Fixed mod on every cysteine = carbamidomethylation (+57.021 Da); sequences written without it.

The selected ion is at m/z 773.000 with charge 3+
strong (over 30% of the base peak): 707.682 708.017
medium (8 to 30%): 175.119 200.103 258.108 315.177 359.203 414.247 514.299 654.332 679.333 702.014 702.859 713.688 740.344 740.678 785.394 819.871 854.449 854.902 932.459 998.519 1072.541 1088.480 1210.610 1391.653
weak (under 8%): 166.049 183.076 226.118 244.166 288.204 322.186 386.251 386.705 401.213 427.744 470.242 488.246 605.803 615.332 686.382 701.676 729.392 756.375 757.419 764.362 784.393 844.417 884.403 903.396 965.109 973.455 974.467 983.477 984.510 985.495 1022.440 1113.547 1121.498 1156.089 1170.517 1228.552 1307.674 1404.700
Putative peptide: ASRVPS(+79.97)S(+79.97)DEEVVEEPQSRR (confidence 0.90)
PTMs: phosphorylation on S6 and phosphorylation on S7 | Elemental formula: C87H147N29O41P2 | Theoretical neutral mass: 2315.9784 Da | Backbone bonds with an ion: 6 of 18 | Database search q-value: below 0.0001 | Protein match: 182 kDa tankyrase-1-binding protein (Tnks1bp1, P58871) | Position in protein: 1606-1624 | Organism: Mus musculus
Interpreted peaks:
mz,ion
175.119,y1
315.177,b3
322.186,y5²⁺
386.251,a4
386.705,y6²⁺
414.247,b4
605.803,y10-H2O²⁺
679.333,y11²⁺
740.344,p-H3PO4³⁺
740.678,p-H3PO4³⁺+i
903.396,y15-H3PO4²⁺
983.477,y8-NH3
1210.610,y10-H2O

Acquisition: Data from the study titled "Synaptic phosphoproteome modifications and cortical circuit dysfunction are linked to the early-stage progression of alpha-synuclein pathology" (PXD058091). Sample origin: Mus musculus. Sample details: strain: C57; material: sensorimotor cortex homogenate; treatment: monomeric alpha-synuclein (control); time: 3 months post-injection; extract: phosphopeptide enrichment (PolyMAC). Proteins were cut into peptides with trypsin. Recorded with HCD fragmentation (instrument: Orbitrap Fusion Lumos).